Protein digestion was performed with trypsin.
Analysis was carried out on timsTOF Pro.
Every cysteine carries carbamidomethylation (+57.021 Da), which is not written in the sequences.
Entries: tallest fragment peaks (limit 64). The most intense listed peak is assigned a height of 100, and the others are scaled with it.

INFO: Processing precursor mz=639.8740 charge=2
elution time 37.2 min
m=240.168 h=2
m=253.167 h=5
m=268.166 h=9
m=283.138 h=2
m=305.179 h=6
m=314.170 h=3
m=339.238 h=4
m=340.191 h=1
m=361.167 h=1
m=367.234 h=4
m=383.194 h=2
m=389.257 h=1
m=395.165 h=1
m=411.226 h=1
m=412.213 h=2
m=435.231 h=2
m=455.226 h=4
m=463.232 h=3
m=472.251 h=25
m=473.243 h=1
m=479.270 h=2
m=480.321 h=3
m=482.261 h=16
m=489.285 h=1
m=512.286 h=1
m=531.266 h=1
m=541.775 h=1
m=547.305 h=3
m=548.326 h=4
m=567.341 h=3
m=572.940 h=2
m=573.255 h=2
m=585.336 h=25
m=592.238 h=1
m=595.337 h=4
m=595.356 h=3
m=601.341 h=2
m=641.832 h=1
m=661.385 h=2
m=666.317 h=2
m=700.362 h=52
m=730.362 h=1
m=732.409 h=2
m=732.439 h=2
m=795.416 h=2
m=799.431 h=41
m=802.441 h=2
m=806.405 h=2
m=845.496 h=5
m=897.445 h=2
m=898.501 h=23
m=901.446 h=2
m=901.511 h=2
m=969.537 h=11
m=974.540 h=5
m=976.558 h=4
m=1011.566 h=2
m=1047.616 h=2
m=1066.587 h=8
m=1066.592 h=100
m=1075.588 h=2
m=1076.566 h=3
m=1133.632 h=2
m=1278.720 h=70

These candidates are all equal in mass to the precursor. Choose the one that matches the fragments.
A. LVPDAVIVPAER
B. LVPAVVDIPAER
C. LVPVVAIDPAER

Choose B, LVPAVVDIPAER.

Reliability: 99%
What each peak is: y6 (700.36), y7 (799.43), y4 (472.25), y5 (585.34), y8 (898.50), internal PAVVD (482.26), y9 (969.54), internal VPA (268.17), y10 (1066.59), internal VPAV (367.23), y4-NH3 (455.23), internal VVD (314.17), b5 (480.32), internal IPAE (411.23)
Probable second peptide in the scan: LRPFFALETGK (2+), giving y5 (547.31), b5 (661.39), b8 (974.54), b9 (1075.59)